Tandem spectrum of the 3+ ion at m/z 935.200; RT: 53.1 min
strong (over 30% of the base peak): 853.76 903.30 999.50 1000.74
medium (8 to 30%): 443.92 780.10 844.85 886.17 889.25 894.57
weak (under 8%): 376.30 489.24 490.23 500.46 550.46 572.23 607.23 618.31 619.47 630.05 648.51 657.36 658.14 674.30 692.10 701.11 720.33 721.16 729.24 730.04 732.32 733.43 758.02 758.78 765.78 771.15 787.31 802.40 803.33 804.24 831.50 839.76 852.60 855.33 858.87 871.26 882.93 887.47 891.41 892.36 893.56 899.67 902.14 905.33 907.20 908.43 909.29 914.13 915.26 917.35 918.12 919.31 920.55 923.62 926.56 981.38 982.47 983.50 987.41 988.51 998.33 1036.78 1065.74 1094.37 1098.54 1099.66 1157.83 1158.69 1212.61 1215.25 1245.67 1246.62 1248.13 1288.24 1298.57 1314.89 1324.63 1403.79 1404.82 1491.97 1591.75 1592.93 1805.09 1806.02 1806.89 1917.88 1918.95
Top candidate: (tmt)-SK(tmt)PDTPQTSGTFVPVANELK(tmt) [very strong]
Mods: a TMT 6/10/11-plex tag on the N-terminus, a TMT 6/10/11-plex tag on K2 and a TMT 6/10/11-plex tag on K20
Elemental formula: C117[13C]12H210N27[15N]3O38
Explained intensity: 58%
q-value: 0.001
Species: Homo sapiens
Measured neutral mass: 2802.578 Da
Order taken from the database: S1-K2, P3-D4, P6-Q7, T8-G10, P14-V15, N17-E18
Explained peaks: 376.30: y1 | 443.92: b4 2+ | 489.24: y2 | 490.23: y2 13C | 674.30: b2 | 729.24: b10 2+ | 732.32: y4 | 733.43: y4 13C | 780.10: b11 2+ | 803.33: y5 | 804.24: y5 13C | 844.85: b12-NH3 2+ or b12-H2O 2+ | 853.76: b12 2+ | 903.30: b13 2+ | 982.47: y7-NH3 | 983.50: y7-NH3 13C | 987.41: b5 | 988.51: b5 13C | 999.50: y7 | 1098.54: y8 | 1099.66: y8 13C | 1245.67: y9 | 1591.75: y13 | 1592.93: y13 13C

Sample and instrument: This one is from Homo sapiens. Sample conditions: material: cells (streptavidin-enriched proximity-labeled proteins); genotype: doxycycline-inducible AT1R-APEX overexpression; extract: biotin-streptavidin enrichment; method: TMT multiplexed labeling, Orbitrap. Protein cleavage by trypsin. Ion dissociation was performed by CID. Fragments were measured at unit resolution, so match them within 0.5 m/z.